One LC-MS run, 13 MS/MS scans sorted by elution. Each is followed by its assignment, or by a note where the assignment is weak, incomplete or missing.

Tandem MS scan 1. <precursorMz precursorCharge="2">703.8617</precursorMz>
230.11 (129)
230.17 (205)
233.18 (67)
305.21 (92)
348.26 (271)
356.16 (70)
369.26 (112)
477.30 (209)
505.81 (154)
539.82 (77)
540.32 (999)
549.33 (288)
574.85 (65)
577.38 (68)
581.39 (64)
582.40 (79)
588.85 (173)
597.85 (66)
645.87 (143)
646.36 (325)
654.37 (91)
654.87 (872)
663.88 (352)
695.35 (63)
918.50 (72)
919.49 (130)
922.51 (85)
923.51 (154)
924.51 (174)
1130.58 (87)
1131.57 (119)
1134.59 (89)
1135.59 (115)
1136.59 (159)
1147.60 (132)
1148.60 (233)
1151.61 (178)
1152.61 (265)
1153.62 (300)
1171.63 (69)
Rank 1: (tmtpro)-K(tmtpro)SEGS(ph)PN (99%)
Calculated mass: 1405.7100 Da
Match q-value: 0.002
Peak identities: y2 230.11, intact tag 305.21, y4-H3PO4 356.16, b4++ 505.81, b5-H3PO4++ 540.32, b6-H3PO4++ 588.85, precursor-H3PO4++ 654.87, precursor-NH3++ 695.35

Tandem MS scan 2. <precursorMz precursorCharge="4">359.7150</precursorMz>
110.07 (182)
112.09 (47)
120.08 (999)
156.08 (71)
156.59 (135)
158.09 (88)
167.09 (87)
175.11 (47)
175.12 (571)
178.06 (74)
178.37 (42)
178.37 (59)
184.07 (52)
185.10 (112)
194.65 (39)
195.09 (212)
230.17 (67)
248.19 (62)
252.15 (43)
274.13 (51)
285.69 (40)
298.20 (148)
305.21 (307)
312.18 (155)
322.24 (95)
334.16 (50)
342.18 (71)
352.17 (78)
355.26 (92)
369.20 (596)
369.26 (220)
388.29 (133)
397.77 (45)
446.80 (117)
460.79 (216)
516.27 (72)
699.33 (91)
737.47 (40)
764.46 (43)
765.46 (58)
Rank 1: (tmtpro)-K(tmtpro)GS(-h2o)GFGHR (85%)
Calculated mass: 1434.8341 Da
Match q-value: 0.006
Peak identities: imm. H 110.07, imm. R-NH3 112.09, imm. F 120.08, y2++ 156.59, y1-NH3 158.09, int(GH-CO) 167.09, y1 175.12, int(GS(-h2o)G) 184.07, y3++ 185.10, int(GH) 195.09, intact tag 305.21, y2 312.18, y3-NH3 352.17, y3 369.20, b1++ 369.26, b2++ 397.77, b4++ 460.79, y4 516.27, y7 699.33

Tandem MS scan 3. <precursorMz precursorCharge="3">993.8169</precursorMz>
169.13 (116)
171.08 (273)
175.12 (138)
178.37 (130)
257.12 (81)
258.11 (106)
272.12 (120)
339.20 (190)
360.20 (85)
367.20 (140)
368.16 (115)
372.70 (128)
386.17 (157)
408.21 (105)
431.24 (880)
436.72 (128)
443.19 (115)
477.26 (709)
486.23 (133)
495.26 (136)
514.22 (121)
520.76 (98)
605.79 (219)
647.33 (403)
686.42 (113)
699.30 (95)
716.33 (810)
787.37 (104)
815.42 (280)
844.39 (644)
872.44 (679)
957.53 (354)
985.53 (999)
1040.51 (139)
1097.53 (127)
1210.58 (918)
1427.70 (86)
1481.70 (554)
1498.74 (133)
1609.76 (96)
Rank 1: (tmtpro)-GDP(ox)GPAGLP(ox)GSQGAP(ox)GTP(ox)GPVGAP(ox)GDAGQR (75%)
Peak identities: int(P(ox)G) 171.08, y1 175.12, int(QGA) 257.12, int(P(ox)GS) 258.11, int(P(ox)GT) 272.12, int(PAGL) 339.20, y3 360.20, int(P(ox)GPV) 367.20, int(P(ox)GSQ) 386.17, y4 431.24, int(P(ox)GSQG) 443.19, b2 477.26, int(P(ox)GPVGA) 495.26, int(P(ox)GSQGA) 514.22, y11++ 520.76, y13++ 605.79, b4 647.33, y7-NH3 699.30, y7 716.33, y8 787.37, b6 815.42, y9 844.39, b7 872.44, a8 957.53, b8 985.53, y11 1040.51, y12 1097.53, y13 1210.58, b13 1427.70, y16 1481.70, b14 1498.74, y18 1609.76

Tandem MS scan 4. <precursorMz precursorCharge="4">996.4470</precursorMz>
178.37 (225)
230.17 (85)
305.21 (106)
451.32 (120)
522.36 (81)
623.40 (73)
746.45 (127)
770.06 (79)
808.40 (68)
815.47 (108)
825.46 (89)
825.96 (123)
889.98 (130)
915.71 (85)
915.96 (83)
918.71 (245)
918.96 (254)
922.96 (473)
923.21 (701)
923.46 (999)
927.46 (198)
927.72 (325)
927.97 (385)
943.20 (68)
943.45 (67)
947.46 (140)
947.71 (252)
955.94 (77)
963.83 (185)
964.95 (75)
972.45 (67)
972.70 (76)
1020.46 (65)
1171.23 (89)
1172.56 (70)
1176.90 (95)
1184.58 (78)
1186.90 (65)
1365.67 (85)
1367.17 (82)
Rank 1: (tmtpro)-GLRDS(ph)PS(ph)S(ph)SEDREEDEPSSRPVTSQTASK(tmtpro) (20%); else (tmtpro)-GLRDS(ph)PS(ph)SS(ph)EDREEDEPSSRPVTSQTASK(tmtpro) (20%); else (tmtpro)-GLRDS(ph)PSS(ph)S(ph)EDREEDEPSSRPVTSQTASK(tmtpro) (20%)
These differ only in where the modification sits.
Peak identities for the first candidate: intact tag 305.21, y1 451.32, b4 746.45, y18+++ 770.06, y19+++ 808.40, b5-H3PO4 815.47, y13++ 825.46, y13++ iso1 825.96, y14++ 889.98

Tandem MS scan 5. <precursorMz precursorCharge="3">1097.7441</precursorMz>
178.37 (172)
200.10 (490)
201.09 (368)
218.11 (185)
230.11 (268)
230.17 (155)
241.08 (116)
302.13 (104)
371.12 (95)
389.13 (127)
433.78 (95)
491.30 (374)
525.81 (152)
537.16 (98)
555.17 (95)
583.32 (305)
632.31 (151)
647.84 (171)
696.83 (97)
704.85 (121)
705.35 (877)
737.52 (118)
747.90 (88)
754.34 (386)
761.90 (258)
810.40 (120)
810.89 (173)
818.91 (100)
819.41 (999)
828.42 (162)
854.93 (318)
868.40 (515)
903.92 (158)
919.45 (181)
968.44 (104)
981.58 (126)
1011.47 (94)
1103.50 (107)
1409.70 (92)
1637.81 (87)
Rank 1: (tmtpro)-K(tmtpro)EDS(ph)DEDLDAES(ph)DS(ph)DGEDGDTQA (80%); else (tmtpro)-K(tmtpro)EDS(ph)DEDLDAESDS(ph)DGEDGDT(ph)QA (10%); else (tmtpro)-K(tmtpro)EDS(ph)DEDLDAES(ph)DSDGEDGDT(ph)QA (5%)
These differ only in where the modification sits.
Peak identities for the first candidate: y2-H2O 200.10, y2-NH3 201.09, y2 218.11, int(TQ) 230.11, y3-NH3 302.13, int(DGDT) 389.13, b2++ 433.78, b3++ 491.30, b4-H3PO4++ 525.81, b5-H3PO4++ 583.32, b5++ 632.31, b6-H3PO4++ 647.84, b6++ 696.83, b7-H3PO4++ 705.35, b1 737.52, b7++ 754.34, b8-H3PO4++ 761.90, b8++ 810.89, b9-H3PO4++ 819.41, b10-H3PO4++ 854.93, b9++ 868.40, b10++ 903.92, b11-H3PO4++ 919.45, b11++ 968.44, b3 981.58, b7-H3PO4 1409.70, b9-H3PO4 1637.81

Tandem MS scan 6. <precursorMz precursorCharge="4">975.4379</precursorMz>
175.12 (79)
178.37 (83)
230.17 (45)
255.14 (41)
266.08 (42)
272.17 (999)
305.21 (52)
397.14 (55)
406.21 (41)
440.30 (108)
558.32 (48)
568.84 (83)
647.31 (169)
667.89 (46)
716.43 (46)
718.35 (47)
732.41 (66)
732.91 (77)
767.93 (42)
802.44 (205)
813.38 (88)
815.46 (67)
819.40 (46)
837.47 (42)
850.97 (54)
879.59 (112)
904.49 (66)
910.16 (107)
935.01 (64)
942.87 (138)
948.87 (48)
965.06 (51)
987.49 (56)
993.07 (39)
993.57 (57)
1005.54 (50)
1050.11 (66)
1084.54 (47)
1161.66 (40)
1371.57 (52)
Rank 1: (tmtpro)-AAK(tmtpro)PC(cam)PTEAS(ph)PPAAS(ph)PSGDSS(ph)PPATAPYDPR (45%); else (tmtpro)-AAK(tmtpro)PC(cam)PTEAS(ph)PPAASPSGDS(ph)S(ph)PPATAPYDPR (15%); else (tmtpro)-AAK(tmtpro)PC(cam)PTEAS(ph)PPAAS(ph)PSGDS(ph)SPPATAPYDPR (10%); else (tmtpro)-AAK(tmtpro)PC(cam)PTEAS(ph)PPAASPS(ph)GDSS(ph)PPATAPYDPR (10%)
These differ only in where the modification sits.
Peak identities for the first candidate: y1 175.12, y2-NH3 255.14, y2 272.17, intact tag 305.21, b3++ 440.30, b5++ 568.84, y5 647.31, b7++ 667.89, y6 718.35, b8++ 732.41, b8++ iso1 732.91, b9++ 767.93, b10-H3PO4++ 802.44, y7 819.40, b11-H3PO4++ 850.97, b3 879.59, b13-H3PO4++ 935.01, y9 987.49, y10 1084.54

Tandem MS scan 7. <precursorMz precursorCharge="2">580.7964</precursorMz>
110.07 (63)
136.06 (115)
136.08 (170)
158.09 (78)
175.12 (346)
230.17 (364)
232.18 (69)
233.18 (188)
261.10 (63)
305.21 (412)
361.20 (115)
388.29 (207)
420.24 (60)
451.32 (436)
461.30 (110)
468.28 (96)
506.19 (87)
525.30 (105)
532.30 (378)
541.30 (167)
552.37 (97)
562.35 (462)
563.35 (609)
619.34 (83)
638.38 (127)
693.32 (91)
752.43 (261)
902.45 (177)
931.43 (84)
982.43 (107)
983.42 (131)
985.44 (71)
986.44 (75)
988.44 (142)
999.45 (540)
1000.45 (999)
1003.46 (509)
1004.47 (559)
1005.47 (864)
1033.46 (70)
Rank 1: (tmtpro)-YGLNMCR (75%)
Peak identities: imm. Y 136.08, y1-NH3 158.09, y1 175.12, y2-NH3 261.10, intact tag 305.21, b1 468.28, y4-NH3 506.19, b2 525.30, b3 638.38, y6 693.32, b4 752.43

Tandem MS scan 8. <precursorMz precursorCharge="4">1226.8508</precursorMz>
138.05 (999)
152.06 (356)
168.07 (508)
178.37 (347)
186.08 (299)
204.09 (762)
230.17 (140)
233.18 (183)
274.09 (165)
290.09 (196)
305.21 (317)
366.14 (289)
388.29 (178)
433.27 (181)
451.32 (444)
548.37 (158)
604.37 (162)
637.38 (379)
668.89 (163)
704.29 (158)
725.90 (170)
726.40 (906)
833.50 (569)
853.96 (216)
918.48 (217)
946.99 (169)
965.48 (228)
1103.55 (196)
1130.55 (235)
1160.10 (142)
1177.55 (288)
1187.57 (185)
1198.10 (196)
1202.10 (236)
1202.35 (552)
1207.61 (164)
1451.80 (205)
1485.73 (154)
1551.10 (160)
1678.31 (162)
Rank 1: (tmtpro)-QNK(tmtpro)VEEDGPTEGPTDILDQNSPQC(cam)EDREIS(ph)PVGEK(tmtpro) picked at isotope +1 (85%); else (tmtpro)-QNK(tmtpro)VEEDGPTEGPTDILDQNS(ph)PQC(cam)EDREISPVGEK(tmtpro) picked at isotope +1 (5%)
These differ only in where the modification sits.
Calculated mass: 4902.3688 Da
Peak identities for the first candidate: intact tag 305.21, b1 433.27, y1 451.32, b5++ 604.37, y3 637.38, b6++ 668.89, b7++ 726.40, y5 833.50, b10++ 853.96, b11++ 918.48, b12++ 946.99, y14-H3PO4++ 965.48, b15++ 1103.55, b16++ 1160.10, y18-H3PO4++ 1187.57, precursor-H3PO4++++ 1202.10, precursor-H3PO4++++ iso1 1202.35, b7 1451.80, y24-H3PO4++ 1485.73

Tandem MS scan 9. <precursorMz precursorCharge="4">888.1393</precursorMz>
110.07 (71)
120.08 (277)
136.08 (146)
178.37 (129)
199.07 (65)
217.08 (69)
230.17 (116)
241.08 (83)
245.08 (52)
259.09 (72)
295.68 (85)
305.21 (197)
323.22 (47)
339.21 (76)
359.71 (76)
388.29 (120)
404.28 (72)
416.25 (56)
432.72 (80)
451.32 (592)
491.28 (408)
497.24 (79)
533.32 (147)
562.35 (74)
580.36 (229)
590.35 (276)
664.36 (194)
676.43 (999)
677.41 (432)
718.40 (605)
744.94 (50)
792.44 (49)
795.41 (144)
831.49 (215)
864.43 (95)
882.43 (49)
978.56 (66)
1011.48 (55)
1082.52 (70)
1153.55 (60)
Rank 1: (tmtpro)-VEMMSEAALNGNGEDLNSYDS(ph)DDQEK(tmtpro) (40%); else (tmtpro)-VEMMSEAALNGNGEDLNS(ph)YDSDDQEK(tmtpro) (35%); else (tmtpro)-VEMMSEAALNGNGEDLNSY(ph)DSDDQEK(tmtpro) (15%)
These differ only in where the modification sits.
Peak identities for the first candidate: imm. Y 136.08, intact tag 305.21, b1 404.28, y1 451.32, b2 533.32, y2-H2O 562.35, y2 580.36, b3 664.36, b4 795.41, b5-H2O 864.43, b5 882.43, b6 1011.48, b7 1082.52, b8 1153.55

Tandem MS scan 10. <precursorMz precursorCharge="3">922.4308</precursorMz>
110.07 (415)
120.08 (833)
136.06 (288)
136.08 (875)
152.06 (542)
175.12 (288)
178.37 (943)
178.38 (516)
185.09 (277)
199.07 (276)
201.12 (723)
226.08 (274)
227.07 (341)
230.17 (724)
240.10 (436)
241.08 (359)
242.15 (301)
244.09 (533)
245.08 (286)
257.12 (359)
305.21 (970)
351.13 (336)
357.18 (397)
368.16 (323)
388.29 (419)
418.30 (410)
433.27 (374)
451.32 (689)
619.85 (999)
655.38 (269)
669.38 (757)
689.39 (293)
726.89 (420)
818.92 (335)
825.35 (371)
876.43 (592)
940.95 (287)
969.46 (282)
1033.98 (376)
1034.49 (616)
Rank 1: (tmtpro)-K(tmtpro)EEENVDS(ph)DDEGELQDLL (90%)
Calculated mass: 2764.2825 Da
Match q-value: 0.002
Peak identities: intact tag 305.21, int(LQD) 357.18, b5++ 619.85, b6++ 669.38, b7++ 726.89, b9-H3PO4++ 818.92, b10-H3PO4++ 876.43, b11-H3PO4++ 940.95, b12-H3PO4++ 969.46, b13-H3PO4++ 1033.98, b13-H3PO4++ iso1 1034.49

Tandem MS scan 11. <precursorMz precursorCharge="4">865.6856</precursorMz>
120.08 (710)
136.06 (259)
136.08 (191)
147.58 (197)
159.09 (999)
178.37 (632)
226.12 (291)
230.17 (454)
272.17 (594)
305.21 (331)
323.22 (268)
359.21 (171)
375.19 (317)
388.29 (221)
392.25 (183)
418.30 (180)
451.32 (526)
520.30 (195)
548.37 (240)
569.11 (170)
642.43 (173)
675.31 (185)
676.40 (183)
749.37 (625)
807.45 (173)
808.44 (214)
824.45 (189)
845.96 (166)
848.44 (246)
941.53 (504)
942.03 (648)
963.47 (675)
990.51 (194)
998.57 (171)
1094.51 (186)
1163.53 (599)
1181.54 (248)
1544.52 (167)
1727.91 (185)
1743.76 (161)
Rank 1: (tmtpro)-SQNDVDMSWIPQETLNQINK(tmtpro)AS(ph)PR (85%)
Calculated mass: 3458.7151 Da
Peak identities: imm. W 159.09, int(PQ) 226.12, y2 272.17, intact tag 305.21, b1 392.25, b2 520.30, b4 749.37, b5 848.44, y14-H3PO4++ 941.53, y14-H3PO4++ iso1 942.03, b6 963.47, y14++ 990.51, b7 1094.51, b8-H2O 1163.53, b8 1181.54

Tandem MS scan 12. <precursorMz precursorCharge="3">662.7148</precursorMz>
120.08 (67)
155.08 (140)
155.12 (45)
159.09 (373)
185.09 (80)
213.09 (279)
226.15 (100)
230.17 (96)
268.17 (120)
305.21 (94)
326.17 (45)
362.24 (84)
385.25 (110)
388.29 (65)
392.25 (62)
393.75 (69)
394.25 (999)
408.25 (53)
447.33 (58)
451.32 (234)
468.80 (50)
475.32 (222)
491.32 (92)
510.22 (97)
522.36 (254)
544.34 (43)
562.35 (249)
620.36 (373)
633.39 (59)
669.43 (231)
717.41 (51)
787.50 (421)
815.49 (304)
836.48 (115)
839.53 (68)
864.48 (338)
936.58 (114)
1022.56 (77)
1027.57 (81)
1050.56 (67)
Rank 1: (tmtpro)-SVEPFWPGLFAK(tmtpro) (99%)
Calculated mass: 1985.1272 Da
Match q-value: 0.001
Peak identities: imm. F 120.08, imm. W 159.09, int(PGL) 268.17, intact tag 305.21, int(VEP) 326.17, b1 392.25, y1 451.32, y6++ 468.80, b2 491.32, y2 522.36, b3 620.36, y3 669.43, b4 717.41, a5 836.48, y5 839.53, b5 864.48, y6 936.58, a6 1022.56, b6 1050.56

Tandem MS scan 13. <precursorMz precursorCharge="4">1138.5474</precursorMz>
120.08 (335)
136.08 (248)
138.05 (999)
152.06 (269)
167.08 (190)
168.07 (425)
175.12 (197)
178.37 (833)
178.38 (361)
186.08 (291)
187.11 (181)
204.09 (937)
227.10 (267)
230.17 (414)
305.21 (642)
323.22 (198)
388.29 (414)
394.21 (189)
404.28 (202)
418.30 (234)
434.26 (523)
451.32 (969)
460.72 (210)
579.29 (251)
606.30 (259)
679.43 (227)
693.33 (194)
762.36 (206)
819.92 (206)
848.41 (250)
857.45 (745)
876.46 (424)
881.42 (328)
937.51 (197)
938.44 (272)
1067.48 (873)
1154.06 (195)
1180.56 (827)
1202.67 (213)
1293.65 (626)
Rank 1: (tmtpro)-VQGEAVSNIQENTQT(ph)PTVQEESEEEEVDETGVEVK(tmtpro) picked at isotope +2 (20%); else (tmtpro)-VQGEAVSNIQENTQTPTVQEESEEEEVDET(ph)GVEVK(tmtpro) picked at isotope +2 (15%); else (tmtpro)-VQGEAVSNIQENTQTPTVQEES(ph)EEEEVDETGVEVK(tmtpro) picked at isotope +2 (10%); else (tmtpro)-VQGEAVSNIQENT(ph)QTPTVQEESEEEEVDETGVEVK(tmtpro) picked at isotope +2 (5%)
These differ only in where the modification sits.
Peak identities for the first candidate: intact tag 305.21, b1 404.28, y1 451.32, y3 679.43, b9 1202.67

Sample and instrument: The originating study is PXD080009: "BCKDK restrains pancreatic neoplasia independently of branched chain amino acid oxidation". Taxonomy: Mus musculus. Mouse pancreas tissue from a KRAS G12D PanIN model was analysed to study the role of BCKDK and BCKDH complex loss in pancreatic neoplasia. Phosphopeptides were enriched and quantified with TMT 16-plex labelling. Recorded for this sample: material: pancreas tissue; extract: phosphopeptide enrichment (Fe-NTA). Proteolysis was carried out with trypsin. Mass spectrometer Orbitrap Fusion Lumos, fragmentation HCD.